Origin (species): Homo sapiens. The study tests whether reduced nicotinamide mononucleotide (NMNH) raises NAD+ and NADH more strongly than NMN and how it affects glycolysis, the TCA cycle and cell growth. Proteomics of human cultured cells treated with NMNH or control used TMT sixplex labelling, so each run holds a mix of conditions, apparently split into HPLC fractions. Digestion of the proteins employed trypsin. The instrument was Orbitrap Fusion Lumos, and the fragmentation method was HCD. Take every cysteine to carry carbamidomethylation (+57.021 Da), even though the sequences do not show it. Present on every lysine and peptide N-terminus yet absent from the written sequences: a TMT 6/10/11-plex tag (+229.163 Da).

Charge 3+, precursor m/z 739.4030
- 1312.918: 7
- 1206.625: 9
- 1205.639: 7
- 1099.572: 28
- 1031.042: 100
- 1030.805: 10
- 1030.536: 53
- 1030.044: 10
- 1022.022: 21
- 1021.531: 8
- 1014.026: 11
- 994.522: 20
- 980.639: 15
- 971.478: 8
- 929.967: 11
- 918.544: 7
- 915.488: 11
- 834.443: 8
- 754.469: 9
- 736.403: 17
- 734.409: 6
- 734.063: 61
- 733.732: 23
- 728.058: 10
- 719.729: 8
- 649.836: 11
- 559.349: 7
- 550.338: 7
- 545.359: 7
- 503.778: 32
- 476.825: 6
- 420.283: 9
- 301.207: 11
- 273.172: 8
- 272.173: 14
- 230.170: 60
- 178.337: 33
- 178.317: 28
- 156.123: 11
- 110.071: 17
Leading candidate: AMKEYEGGRGESSK (confidence 0.90)
Modifications: only the fixed ones
Calculated mass: 2215.1876 Da
Error: -0.2 ppm
Bond coverage: 5 of 13
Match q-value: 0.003
Taxon: Homo sapiens
Observed mass: 2215.187 Da
Annotation:
230.170  whole tag
301.207  b1+
503.778  y8++
550.338  y3+
649.836  y10++
733.732  precursor-NH3+++
736.403  y5+
918.544  b4+